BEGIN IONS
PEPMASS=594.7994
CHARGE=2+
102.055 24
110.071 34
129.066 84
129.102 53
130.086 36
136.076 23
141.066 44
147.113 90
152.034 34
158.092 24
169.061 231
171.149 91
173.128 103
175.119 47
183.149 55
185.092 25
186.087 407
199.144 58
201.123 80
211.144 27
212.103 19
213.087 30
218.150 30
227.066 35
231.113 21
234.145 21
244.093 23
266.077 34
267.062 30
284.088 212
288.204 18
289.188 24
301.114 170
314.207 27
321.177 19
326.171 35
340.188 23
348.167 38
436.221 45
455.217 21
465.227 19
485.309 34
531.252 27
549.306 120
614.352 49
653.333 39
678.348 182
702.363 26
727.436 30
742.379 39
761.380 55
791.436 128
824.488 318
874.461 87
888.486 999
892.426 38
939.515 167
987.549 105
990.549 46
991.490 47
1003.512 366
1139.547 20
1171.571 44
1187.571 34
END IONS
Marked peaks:
147.113 y1
218.150 y2
289.188 y3
436.221 y4
549.306 y5
678.348 y6
791.436 y7
888.486 y8
1003.512 y9
186.087 b2
301.114 b3
129.102 y1-H2O
130.086 y1-NH3
201.123 y2-NH3
485.309 y5-CH4SO
614.352 y6-CH4SO
727.436 y7-CH4SO
824.488 y8-CH4SO
939.515 y9-CH4SO
169.061 b2-NH3
284.088 b3-NH3
158.092 a2
183.149 internal PL-CO
185.092 internal DP-CO
211.144 internal PL
213.087 internal DP
244.093 internal QD
326.171 internal DPL
340.188 internal PLE
455.217 internal DPLE
102.055 Imm-E
Suggested sequence: GQDPLELM[Oxidation]AAK
Conf.: very strong, 99%
Alternatives: n/a
Molecular formula: C50H85N13O18S | Bond coverage: 9 of 10 | Precursor neutral mass: 1187.584 Da | Residues the ladder does not order: G1-Q2

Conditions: The biological source of the sample is Nicotiana benthamiana. Recorded for this sample: material: leaf nuclear fractions and isolated Cajal bodies; extract: fluorescence-activated sorted nuclei and particles, crosslink reversed; method: label-free, Orbitrap Exploris 480, top20 HCD; pooled peak list. Proteolysis: trypsin. The peak lists were processed by MaxQuant, which moves fragments of known charge to their 1+ m/z.